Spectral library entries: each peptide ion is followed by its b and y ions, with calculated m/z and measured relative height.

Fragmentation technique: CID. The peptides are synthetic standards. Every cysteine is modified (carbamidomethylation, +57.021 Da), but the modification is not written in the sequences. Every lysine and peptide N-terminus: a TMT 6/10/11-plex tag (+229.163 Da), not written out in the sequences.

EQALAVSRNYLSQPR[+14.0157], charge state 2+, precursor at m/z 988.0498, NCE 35
* 808.947 -> 100 (y14^2)
* 845.460 -> 35 (b13^2)
* 841.498 -> 31 (b6)
* 742.430 -> 27 (b5)
* 671.393 -> 26 (b4)
* 893.986 -> 23 (b14^2)
* 558.308 -> 22 (b3)
* 1689.912 -> 22 (b13)
* 891.468 -> 17 (y7)
* 928.530 -> 15 (b7)
* 744.918 -> 12 (y13^2)
* 487.271 -> 11 (b2)
* 359.213 -> 9 (b1)
* 781.430 -> 9 (b12^2)
* 1304.707 -> 9 (y11)
* 777.425 -> 8 (y6)
* 1134.601 -> 7 (y9)
* 1198.674 -> 6 (b9)
* 1474.822 -> 6 (b11)
* 501.278 -> 5 (y4)
* 542.819 -> 5 (b8^2)
* 1047.569 -> 5 (y8)
* 1084.631 -> 5 (b8)
* 614.362 -> 4 (y5)
* 1361.737 -> 4 (b10)
* 1417.791 -> 4 (y12)
* 1561.854 -> 4 (b12)
* 1786.965 -> 4 (b14)
* 286.187 -> 3 (y2)
* 414.246 -> 3 (y3)
* 737.914 -> 3 (b11^2)
* 652.857 -> 2 (y11^2)
* 709.399 -> 2 (y12^2)
* 524.288 -> 1 (y8^2)
* 599.841 -> 1 (b9^2)
* 617.339 -> 1 (y10^2)
* 1233.670 -> 1 (y10)
* 1488.828 -> 1 (y13)

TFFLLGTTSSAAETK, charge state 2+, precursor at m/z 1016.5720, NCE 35
* 1181.621 -> 100 (y10)
* 738.439 -> 77 (b4)
* 851.523 -> 70 (b5)
* 625.355 -> 53 (b3)
* 1294.705 -> 45 (y11)
* 908.544 -> 30 (b6)
* 477.323 -> 29 (y2)
* 922.504 -> 29 (y7)
* 478.286 -> 24 (b2)
* 1124.600 -> 23 (y9)
* 1407.789 -> 21 (y12)
* 835.472 -> 20 (y6)
* 1555.821 -> 19 (b13)
* 677.403 -> 18 (y4)
* 748.440 -> 14 (y5)
* 606.366 -> 12 (y3)
* 1023.552 -> 12 (y8)
* 1554.858 -> 12 (y13)
* 376.276 -> 10 (y1)
* 1110.640 -> 8 (b8)
* 1426.778 -> 8 (b12)
* 331.218 -> 7 (b1)
* 1701.926 -> 7 (y14)
* 1197.672 -> 4 (b9)
* 1284.704 -> 4 (b10)
* 1355.741 -> 4 (b11)
* 1656.868 -> 4 (b14)

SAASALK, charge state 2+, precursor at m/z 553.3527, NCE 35
* 376.276 -> 100 (y1)
* 647.429 -> 56 (y4)
* 489.360 -> 53 (y2)
* 617.346 -> 42 (b5)
* 718.466 -> 41 (y5)
* 459.276 -> 40 (b3)
* 730.430 -> 40 (b6)
* 388.239 -> 36 (b2)
* 789.503 -> 36 (y6)
* 317.202 -> 26 (b1)
* 560.397 -> 19 (y3)
* 546.308 -> 16 (b4)
* 359.737 -> 5 (y5^2)
* 324.218 -> 2 (y4^2)
* 395.255 -> 2 (y6^2)